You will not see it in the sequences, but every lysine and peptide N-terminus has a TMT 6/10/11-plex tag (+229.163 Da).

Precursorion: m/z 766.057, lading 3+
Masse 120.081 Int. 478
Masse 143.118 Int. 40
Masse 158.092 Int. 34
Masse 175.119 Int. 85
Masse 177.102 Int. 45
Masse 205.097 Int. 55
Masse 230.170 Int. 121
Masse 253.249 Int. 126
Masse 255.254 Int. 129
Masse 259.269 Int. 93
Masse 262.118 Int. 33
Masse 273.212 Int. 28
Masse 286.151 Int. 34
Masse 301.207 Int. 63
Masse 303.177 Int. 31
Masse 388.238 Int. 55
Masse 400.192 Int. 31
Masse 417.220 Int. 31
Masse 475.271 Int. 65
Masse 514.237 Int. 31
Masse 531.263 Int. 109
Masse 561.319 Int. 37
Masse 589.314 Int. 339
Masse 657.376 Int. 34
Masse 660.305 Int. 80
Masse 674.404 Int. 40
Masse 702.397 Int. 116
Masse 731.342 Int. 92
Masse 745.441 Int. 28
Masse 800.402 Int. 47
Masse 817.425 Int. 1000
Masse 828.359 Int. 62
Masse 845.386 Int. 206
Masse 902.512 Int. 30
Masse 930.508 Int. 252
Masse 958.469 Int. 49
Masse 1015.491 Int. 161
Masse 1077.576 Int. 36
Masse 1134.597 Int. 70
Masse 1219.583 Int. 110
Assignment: ASSNLDLFGFGINAENNQR (99%)
Modified residues: only the fixed ones
Chemical formula: C96[13C]4H155N28[15N]O33
Monoisotopic mass: 2295.1447 Da
Bond coverage: 18 of 18
Taxon: Pisum sativum
Residues the ladder does not order: none
Peaks accounted for: {"120.081": "imm F", "158.092": "y(1)-17", "175.119": "y(1)", "177.102": "internal FG-28", "205.097": "internal FG", "230.170": "intact tag", "262.118": "internal GFG", "273.212": "a(1)", "286.151": "y(2)-17", "301.207": "b(1)", "303.177": "y(2)", "388.238": "b(2)", "400.192": "y(3)-17", "417.220": "y(3)", "475.271": "b(3)", "514.237": "y(4)-17", "531.263": "y(4)", "561.319": "a(4)", "589.314": "b(4)", "660.305": "y(5)", "674.404": "a(5)", "702.397": "b(5)", "731.342": "y(6)", "800.402": "b(6)-17", "817.425": "b(6)", "828.359": "y(7)-17", "845.386": "y(7)", "902.512": "a(7)", "930.508": "b(7)", "958.469": "y(8)", "1015.491": "y(9)", "1077.576": "b(8)", "1134.597": "b(9)", "1219.583": "y(11)"}

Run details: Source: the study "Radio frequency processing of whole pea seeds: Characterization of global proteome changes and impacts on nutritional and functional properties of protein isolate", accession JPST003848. Species: Lathyrus oleraceus subsp. oleraceus. Recorded for this sample: material: seed protein isolate. Enzyme used for proteolysis: trypsin. Instrument for these spectra: Q Exactive.